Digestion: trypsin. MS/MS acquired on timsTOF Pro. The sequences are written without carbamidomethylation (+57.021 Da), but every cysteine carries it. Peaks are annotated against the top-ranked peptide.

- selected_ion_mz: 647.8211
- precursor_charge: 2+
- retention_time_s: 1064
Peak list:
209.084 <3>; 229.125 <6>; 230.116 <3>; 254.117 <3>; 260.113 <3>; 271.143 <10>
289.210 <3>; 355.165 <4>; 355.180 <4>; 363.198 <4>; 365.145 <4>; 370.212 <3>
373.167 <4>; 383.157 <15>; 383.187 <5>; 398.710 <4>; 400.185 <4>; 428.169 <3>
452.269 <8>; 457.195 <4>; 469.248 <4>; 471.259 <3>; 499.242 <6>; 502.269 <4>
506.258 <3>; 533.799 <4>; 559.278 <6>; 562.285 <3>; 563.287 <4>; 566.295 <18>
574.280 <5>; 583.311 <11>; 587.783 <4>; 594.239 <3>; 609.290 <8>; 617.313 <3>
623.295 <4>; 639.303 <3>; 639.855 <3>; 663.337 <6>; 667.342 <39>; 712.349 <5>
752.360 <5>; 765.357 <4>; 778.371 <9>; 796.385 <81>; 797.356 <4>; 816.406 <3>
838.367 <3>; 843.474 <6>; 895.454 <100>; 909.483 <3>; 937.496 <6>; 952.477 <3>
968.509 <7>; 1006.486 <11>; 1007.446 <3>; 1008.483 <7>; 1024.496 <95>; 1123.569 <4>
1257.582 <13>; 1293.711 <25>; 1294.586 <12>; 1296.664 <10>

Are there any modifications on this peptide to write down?
None.

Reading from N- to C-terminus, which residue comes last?
Arginine, i.e. R.

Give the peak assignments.
566.295 y4, 667.342 y5, 796.385 y6, 895.454 y7, 1024.496 y8, 1123.569 y9, 562.285 y9++, 271.143 b3, 400.185 b4, 1007.446 b9, 778.371 y6-H2O, 1006.486 y8-H2O, 254.117 b3-NH3, 383.157 b4-NH3, 639.303 p-NH3++

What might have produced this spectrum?
#1 GNVEVETDYIR	0.99

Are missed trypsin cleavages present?
Missed cleavages: none.